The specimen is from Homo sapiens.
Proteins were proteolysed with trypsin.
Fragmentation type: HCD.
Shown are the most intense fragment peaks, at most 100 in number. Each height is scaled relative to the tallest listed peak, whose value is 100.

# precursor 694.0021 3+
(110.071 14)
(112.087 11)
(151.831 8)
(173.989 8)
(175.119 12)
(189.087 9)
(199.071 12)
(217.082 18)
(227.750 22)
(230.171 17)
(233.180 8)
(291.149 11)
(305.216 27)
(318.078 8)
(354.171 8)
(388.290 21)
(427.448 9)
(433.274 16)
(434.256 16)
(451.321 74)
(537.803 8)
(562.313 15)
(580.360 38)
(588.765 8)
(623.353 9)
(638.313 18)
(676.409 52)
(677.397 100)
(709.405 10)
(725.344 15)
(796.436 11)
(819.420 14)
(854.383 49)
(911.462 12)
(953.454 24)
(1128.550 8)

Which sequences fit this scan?
* [TMTpro]-EM[Oxidation]GSEVSEDSEEK[TMTpro] - 99%

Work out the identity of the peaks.
305.216 [intact tag], 434.256 [b1], 451.321 [y1], 580.360 [y2], 638.313 [b3], 709.405 [y3], 725.344 [b4], 796.436 [y4], 854.383 [b5], 911.462 [y5], 953.454 [b6]